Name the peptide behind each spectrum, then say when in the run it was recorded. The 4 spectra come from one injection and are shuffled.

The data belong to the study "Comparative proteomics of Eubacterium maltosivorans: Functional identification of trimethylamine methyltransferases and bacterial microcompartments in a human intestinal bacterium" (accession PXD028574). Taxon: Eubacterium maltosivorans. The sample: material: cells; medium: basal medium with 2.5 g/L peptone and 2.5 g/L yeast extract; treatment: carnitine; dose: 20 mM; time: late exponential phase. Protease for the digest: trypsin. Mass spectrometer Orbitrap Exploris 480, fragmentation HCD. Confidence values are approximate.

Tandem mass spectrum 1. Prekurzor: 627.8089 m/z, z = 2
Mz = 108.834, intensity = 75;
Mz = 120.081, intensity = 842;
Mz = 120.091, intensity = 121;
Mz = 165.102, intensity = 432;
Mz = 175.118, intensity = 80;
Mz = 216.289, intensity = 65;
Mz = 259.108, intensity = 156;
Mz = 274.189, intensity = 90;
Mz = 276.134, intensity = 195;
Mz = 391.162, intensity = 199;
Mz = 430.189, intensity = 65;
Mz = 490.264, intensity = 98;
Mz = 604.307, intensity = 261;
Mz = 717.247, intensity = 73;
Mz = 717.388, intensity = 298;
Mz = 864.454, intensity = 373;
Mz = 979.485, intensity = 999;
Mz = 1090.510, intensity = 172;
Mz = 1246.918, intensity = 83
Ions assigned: {"y1+ +R": 175.118, "y2+ +V": 274.189, "y4+ +SE": 490.264, "y5+ +N": 604.307, "y6+ +I": 717.388, "y7+ +F": 864.454, "y8+ +D": 979.485, "b2+ +FQ": 276.134, "b3+ +D": 391.162, "y9-NH3+": 1090.510, "b2-NH3+": 259.108, "imm. F": 120.081}
Assignment: FQDFINSEVR [99%]
Elution time: 24.2 minutes

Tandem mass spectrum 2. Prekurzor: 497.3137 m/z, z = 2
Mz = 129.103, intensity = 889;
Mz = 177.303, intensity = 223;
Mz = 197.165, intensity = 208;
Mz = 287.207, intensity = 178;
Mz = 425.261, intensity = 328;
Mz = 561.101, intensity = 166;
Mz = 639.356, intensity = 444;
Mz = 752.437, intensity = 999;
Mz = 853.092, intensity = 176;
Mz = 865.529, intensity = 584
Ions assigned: {"y3+ +HLR": 425.261, "y5+ +VD": 639.356, "y6+ +L": 752.437, "y7+ +L": 865.529}
Assignment: KLLVDHLR [99%]
Elution time: 10.7 minutes

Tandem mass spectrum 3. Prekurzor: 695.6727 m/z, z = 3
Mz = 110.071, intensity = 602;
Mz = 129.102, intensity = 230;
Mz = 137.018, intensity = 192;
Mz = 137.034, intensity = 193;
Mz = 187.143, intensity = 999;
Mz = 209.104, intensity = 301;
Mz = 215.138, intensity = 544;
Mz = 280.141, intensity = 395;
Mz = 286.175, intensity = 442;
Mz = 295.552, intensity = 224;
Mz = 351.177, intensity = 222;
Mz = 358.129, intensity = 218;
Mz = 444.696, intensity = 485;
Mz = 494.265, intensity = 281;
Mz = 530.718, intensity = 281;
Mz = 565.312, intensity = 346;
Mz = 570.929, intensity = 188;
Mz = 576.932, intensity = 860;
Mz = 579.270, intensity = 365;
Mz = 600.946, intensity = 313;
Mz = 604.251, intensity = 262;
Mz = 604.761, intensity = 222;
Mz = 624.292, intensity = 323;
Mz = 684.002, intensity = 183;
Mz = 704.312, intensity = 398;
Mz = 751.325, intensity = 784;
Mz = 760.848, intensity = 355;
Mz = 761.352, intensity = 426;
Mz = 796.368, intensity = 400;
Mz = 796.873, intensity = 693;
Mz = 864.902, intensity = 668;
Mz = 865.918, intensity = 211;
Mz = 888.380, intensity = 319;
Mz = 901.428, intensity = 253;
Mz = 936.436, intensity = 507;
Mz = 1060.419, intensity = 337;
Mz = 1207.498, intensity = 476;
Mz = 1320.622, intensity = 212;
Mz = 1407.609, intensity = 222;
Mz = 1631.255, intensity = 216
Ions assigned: {"y5+": 579.270, "y7+ +GD": 751.325, "y8+ +H": 888.380, "y8++": 444.696, "y10+ +GD": 1060.419, "y10++": 530.718, "y11+ +F": 1207.498, "y11++": 604.251, "y13+ +SI": 1407.609, "y13++": 704.312, "y14++ +L": 760.848, "y15++ +A": 796.368, "y16++ +H": 864.902, "y18+++ +AA": 624.292, "b2+ +TL": 215.138, "b3+ +A": 286.175, "b5+ +AH": 494.265, "b6+ +A": 565.312, "a2+": 187.143, "int AH": 209.104, "int AAH": 280.141, "int AAHA": 351.177, "imm. H": 110.071, "y14++ 13C": 761.352, "y15++ 13C": 796.873}
Assignment: TLAAHALSIFGDHGDVMACR [99%]
Elution time: 33.1 minutes

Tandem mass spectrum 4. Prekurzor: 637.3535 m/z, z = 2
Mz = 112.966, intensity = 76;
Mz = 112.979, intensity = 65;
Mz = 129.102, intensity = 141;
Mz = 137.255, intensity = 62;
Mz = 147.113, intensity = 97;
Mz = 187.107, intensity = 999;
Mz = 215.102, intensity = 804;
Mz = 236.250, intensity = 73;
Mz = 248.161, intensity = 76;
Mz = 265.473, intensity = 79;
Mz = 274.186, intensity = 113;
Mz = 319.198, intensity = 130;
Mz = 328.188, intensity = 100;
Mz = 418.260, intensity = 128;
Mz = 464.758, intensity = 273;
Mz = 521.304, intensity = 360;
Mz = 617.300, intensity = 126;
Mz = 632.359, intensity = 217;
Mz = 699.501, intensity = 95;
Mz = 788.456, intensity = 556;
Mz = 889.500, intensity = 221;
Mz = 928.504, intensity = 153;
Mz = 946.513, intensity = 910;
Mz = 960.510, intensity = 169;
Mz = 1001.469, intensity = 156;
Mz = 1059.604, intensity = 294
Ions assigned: {"y1+ +K": 147.113, "y2+ +T": 248.161, "y3+ +A": 319.198, "y4+ +V": 418.260, "y6+ +DV": 632.359, "y8+ +GV": 788.456, "y9+ +T": 889.500, "y10+ +G": 946.513, "y11+ +L": 1059.604, "b2+ +DV": 215.102, "b3+ +L": 328.188, "y1-H2O+": 129.102, "y10-H2O+": 928.504, "y10-H2O++": 464.758, "y11-H2O++": 521.304, "a2+": 187.107}
Assignment: DVLGTGVDVVATK [99%]
Elution time: 23.4 minutes